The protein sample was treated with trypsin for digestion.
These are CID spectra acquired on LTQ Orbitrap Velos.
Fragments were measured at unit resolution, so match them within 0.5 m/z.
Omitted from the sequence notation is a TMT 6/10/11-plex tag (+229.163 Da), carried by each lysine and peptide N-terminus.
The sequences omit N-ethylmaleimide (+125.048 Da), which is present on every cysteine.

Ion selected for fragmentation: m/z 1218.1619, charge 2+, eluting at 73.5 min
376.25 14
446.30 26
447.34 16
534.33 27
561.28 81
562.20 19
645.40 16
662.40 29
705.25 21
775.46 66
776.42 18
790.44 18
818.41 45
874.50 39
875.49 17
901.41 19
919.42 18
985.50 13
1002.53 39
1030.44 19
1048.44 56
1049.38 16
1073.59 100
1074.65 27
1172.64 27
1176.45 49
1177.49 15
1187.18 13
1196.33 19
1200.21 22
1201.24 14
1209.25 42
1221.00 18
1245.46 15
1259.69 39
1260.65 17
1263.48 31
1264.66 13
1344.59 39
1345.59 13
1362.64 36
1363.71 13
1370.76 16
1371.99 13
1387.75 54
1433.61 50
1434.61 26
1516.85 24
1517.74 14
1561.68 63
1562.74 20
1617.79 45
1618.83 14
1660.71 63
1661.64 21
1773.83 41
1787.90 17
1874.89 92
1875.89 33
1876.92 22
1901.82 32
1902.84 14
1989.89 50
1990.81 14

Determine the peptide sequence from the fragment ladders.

The precursor's neutral mass is 2434.309 Da, given m/z 1218.1619 and charge 2+.

From the C-terminus, the y series, with water plus one proton (19.018) as its origin:
y1 376.25: +357.23 = K(+229.16)
y3 534.33: +158.08 = a mass that would fit A + S, or G + T
y4 662.40: +128.07 = Q
y5 775.46: +113.06 = L/I
y6 874.50: +99.04 = V
y7 1002.53: +128.03 = Q
y8 1073.59: +71.06 = A
y9 1172.64: +99.05 = V
y10 1259.69: +87.05 = S
y11 1387.75: +128.06 = Q
y12 1516.85: +129.10 = E
y13 1617.79: +100.94 = T
y15 1787.90: +170.11 = a mass that would fit A + V, or G + L/I
y16 1874.89: +86.99 = S
y17 1989.89: +115.00 = D
MH+ minus the last y ion: 445.43 = a mass that would fit D + T, or E + S, after taking off the terminal +229.16

Reading from the N-terminal end, the b series starts at a proton (1.007):
b2 446.30: +445.29 = a mass that would fit D + T, or E + S, after taking off the terminal +229.16
b3 561.28: +114.98 = D
b5 705.25: +143.97 = a mass that would fit G + S
b6 818.41: +113.16 = L/I
b7 919.42: +101.01 = T
b8 1048.44: +129.02 = E
b9 1176.45: +128.01 = Q
b10 1263.48: +87.03 = S
b11 1362.64: +99.16 = V
b12 1433.61: +70.97 = A
b13 1561.68: +128.07 = Q
b14 1660.71: +99.03 = V
b15 1773.83: +113.12 = L/I
b16 1901.82: +127.99 = Q
From the end of the b ladder to the whole peptide (MH+, less water): 515.49 = a gap of unknown composition

b 705.25 plus y 1787.90 differs from the neutral mass plus two protons by 56.83 = G

Result: [gap 445.29]DSGLTEQSVAQVLQ[gap 158.08]K, incomplete where a mass is shown. Any L could be I.

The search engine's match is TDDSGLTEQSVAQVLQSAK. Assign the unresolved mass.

The gap of 445.29 is (+229.16)-TD, calculated 445.238.
The gap of 158.08 is SA, calculated 158.069.
Calculated mass 2434.296 Da; observed 2434.309 Da.

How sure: confident, 99%
Annotation: 376.25 [y1+], 446.30 [b2+], 534.33 [y3+], 561.28 [b3+], 562.20 [b3+ 13C], 645.40 [y4-NH3+], 662.40 [y4+], 705.25 [b5+], 775.46 [y5+], 776.42 [y5+ 13C], 818.41 [b6+], 874.50 [y6+], 875.49 [y6+ 13C], 901.41 [b7-H2O+], 919.42 [b7+], 985.50 [y7-NH3+], 1002.53 [y7+], 1030.44 [b8-H2O+], 1048.44 [b8+], 1049.38 [b8+ 13C], 1073.59 [y8+], 1074.65 [y8+ 13C], 1172.64 [y9+], 1176.45 [b9+], 1177.49 [b9+ 13C], 1209.25 [prec-H2O++], 1245.46 [b10-H2O+], 1259.69 [y10+], 1260.65 [y10+ 13C], 1263.48 [b10+], 1264.66 [b10+ 13C], 1344.59 [b11-H2O+], 1362.64 [b11+], 1363.71 [b11+ 13C], 1370.76 [y11-NH3+], 1387.75 [y11+], 1433.61 [b12+], 1434.61 [b12+ 13C], 1516.85 [y12+], 1517.74 [y12+ 13C], 1561.68 [b13+], 1562.74 [b13+ 13C], 1617.79 [y13+], 1618.83 [y13+ 13C], 1660.71 [b14+], 1661.64 [b14+ 13C], 1773.83 [b15+], 1787.90 [y15+], 1874.89 [y16+], 1875.89 [y16+ 13C], 1901.82 [b16+], 1902.84 [b16+ 13C], 1989.89 [y17+], 1990.81 [y17+ 13C]